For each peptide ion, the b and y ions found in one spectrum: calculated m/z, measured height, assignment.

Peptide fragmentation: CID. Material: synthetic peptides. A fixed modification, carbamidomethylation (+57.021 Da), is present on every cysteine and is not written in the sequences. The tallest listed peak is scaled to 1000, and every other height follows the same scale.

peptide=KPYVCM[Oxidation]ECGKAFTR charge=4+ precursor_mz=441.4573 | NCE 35
<peaks>
175.119[13] [y1]
195.113[7] [b3^2]
208.127[5] [y5^3]
212.121[7] [y3^2]
226.155[104] [b2]
227.134[17] [y6^3]
244.647[7] [b4^2]
276.167[24] [y2]
280.478[18] [y7^3]
311.687[19] [y5^2]
323.492[14] [y8^3]
324.662[142] [b5^2]
340.198[47] [y6^2]
372.504[139] [y9^3]
389.218[90] [b3]
398.180[125] [b6^2]
420.213[272] [y7^2]
423.235[84] [y3]
423.852[102] [b10^3]
425.847[1000] [y10^3]
447.531[1] [b11^3]
458.870[76] [y11^3]
462.701[44] [b7^2]
484.735[225] [y8^2]
488.287[222] [b4]
494.272[27] [y4]
496.554[46] [b12^3]
530.237[10] [b13^3]
542.717[23] [b8^2]
545.576[44] [y13^3]
558.252[742] [y9^2]
622.367[8] [y5]
635.275[26] [b10^2]
638.268[194] [y10^2]
648.317[43] [b5]
670.793[18] [b11^2]
679.389[5] [y6]
687.802[4] [y11^2]
744.328[1] [b12^2]
769.333[7] [y12^2]
795.353[9] [b6]
839.419[1] [y7]
924.395[2] [b7]
968.462[3] [y8]
1141.448[1] [b9]
</peaks>

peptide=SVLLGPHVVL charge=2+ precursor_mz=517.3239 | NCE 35
<peaks>
187.108[203] [b2]
231.170[35] [y2]
300.192[517] [b3]
311.190[4] [y6^2]
330.239[16] [y3]
367.732[28] [y7^2]
402.242[26] [b8^2]
413.276[392] [b4]
424.274[498] [y8^2]
451.777[1000] [b9^2]
467.298[32] [y4]
470.297[125] [b5]
564.350[244] [y5]
567.350[4] [b6]
621.372[999] [y6]
704.409[11] [b7]
734.456[469] [y7]
803.477[84] [b8]
847.540[473] [y8]
902.546[150] [b9]
946.608[1] [y9]
</peaks>

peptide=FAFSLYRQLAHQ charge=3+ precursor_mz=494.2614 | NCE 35
<peaks>
147.076[1] [y1]
219.113[82] [b2]
234.632[1] [y4^2]
284.135[4] [y2]
355.172[8] [y3]
366.181[12] [b3]
376.712[7] [y6^2]
443.235[9] [b7^2]
453.213[4] [b4]
458.243[37] [y7^2]
468.257[3] [y4]
507.264[3] [b8^2]
514.785[36] [y8^2]
558.301[107] [y9^2]
563.806[9] [b9^2]
566.297[5] [b5]
596.315[5] [y5]
599.324[1] [b10^2]
631.836[1000] [y10^2]
667.354[145] [y11^2]
667.854[145] [b11^2]
729.361[1] [b6]
752.416[1] [y6]
885.462[1] [b7]
915.480[1] [y7]
1013.520[1] [b8]
1115.596[1] [y9]
1126.604[1] [b9]
1197.641[1] [b10]
</peaks>

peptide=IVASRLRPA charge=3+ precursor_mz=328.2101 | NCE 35
<peaks>
172.108[1] [y3^2]
187.108[4] [y2]
213.160[212] [b2]
228.650[1] [y4^2]
264.169[2] [b5^2]
284.197[4] [b3]
306.701[2] [y5^2]
320.711[1] [b6^2]
343.209[3] [y3]
350.217[34] [y6^2]
385.735[501] [y7^2]
398.761[1] [b7^2]
435.269[1000] [y8^2]
447.288[1] [b8^2]
456.293[3] [y4]
527.330[1] [b5]
699.426[1] [y6]
</peaks>

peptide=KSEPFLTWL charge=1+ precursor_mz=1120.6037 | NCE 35
<peaks>
318.181[3] [y2]
345.177[14] [b3]
419.229[22] [y3]
442.230[12] [b4]
532.313[23] [y4]
589.298[61] [b5]
679.381[7] [y5]
702.382[381] [b6]
776.434[695] [y6]
803.430[523] [b7]
905.477[70] [y7]
989.509[1000] [b8]
992.509[38] [y8]
</peaks>

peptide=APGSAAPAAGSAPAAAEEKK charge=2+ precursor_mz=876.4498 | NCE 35
<peaks>
275.208[11] [y2]
313.151[19] [b4]
384.188[51] [b5]
404.250[20] [y3]
455.225[118] [b6]
501.267[1] [y10^2]
529.777[4] [y11^2]
533.293[23] [y4]
552.278[17] [b7]
565.296[11] [y12^2]
600.815[4] [y13^2]
604.330[39] [y5]
623.315[41] [b8]
649.341[117] [y14^2]
675.367[38] [y6]
684.859[61] [y15^2]
694.352[73] [b9]
720.378[26] [y16^2]
746.404[10] [y7]
751.373[18] [b10]
763.894[53] [y17^2]
792.405[227] [y18^2]
803.397[14] [b19^2]
838.405[27] [b11]
840.931[101] [y19^2]
843.457[250] [y8]
909.442[69] [b12]
914.494[78] [y9]
1001.526[74] [y10]
1006.495[5] [b13]
1058.548[311] [y11]
1077.532[20] [b14]
1129.585[128] [y12]
1148.569[29] [b15]
1200.622[50] [y13]
1219.607[23] [b16]
1297.675[1000] [y14]
1348.649[32] [b17]
1368.712[113] [y15]
1439.749[25] [y16]
1477.692[52] [b18]
1526.781[6] [y17]
1583.802[18] [y18]
1605.787[18] [b19]
</peaks>

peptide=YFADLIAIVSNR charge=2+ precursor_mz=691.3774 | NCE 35
<peaks>
289.162[196] [y2]
311.139[104] [b2]
330.195[1] [y6^2]
376.194[571] [y3]
382.176[34] [b3]
443.279[1] [y8^2]
475.262[759] [y4]
497.203[103] [b4]
536.311[12] [y10^2]
588.346[477] [y5]
610.287[319] [b5]
659.383[1000] [y6]
723.371[528] [b6]
772.468[451] [y7]
794.408[423] [b7]
885.552[105] [y8]
907.492[517] [b8]
1000.579[125] [y9]
1006.561[557] [b9]
1071.616[349] [y10]
1093.593[238] [b10]
1207.636[9] [b11]
1218.684[9] [y11]
</peaks>

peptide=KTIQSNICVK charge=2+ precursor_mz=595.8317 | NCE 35
<peaks>
230.150[73] [b2]
246.181[90] [y2]
317.173[20] [y5^2]
336.687[13] [b6^2]
343.234[99] [b3]
393.229[60] [b7^2]
406.212[231] [y3]
471.293[56] [b4]
473.245[96] [b8^2]
481.260[100] [y8^2]
519.296[107] [y4]
522.779[127] [b9^2]
531.784[126] [y9^2]
558.325[181] [b5]
633.339[104] [y5]
672.367[52] [b6]
720.371[548] [y6]
785.452[246] [b7]
848.429[431] [y7]
945.482[232] [b8]
961.514[695] [y8]
1044.551[655] [b9]
1062.561[1000] [y9]
</peaks>

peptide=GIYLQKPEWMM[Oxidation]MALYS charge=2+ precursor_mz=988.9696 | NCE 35
<peaks>
334.176[64] [b3]
382.197[19] [y3]
447.260[105] [b4]
453.234[21] [y4]
465.258[6] [b8^2]
558.298[25] [b9^2]
575.319[206] [b5]
584.275[21] [y5]
623.818[7] [b10^2]
697.336[9] [b11^2]
701.814[4] [y11^2]
703.414[262] [b6]
731.310[74] [y6]
762.856[72] [b12^2]
765.843[16] [y12^2]
798.375[567] [b13^2]
800.466[29] [b7]
822.385[219] [y13^2]
854.917[1000] [b14^2]
862.351[104] [y7]
929.509[118] [b8]
960.459[14] [y15^2]
1048.430[53] [y8]
1115.588[201] [b9]
1177.473[68] [y9]
1246.629[134] [b10]
1274.525[360] [y10]
1393.664[54] [b11]
1402.620[159] [y11]
1524.705[104] [b12]
1530.679[40] [y12]
1595.742[160] [b13]
1643.763[11] [y13]
1708.826[81] [b14]
1871.889[2] [b15]
</peaks>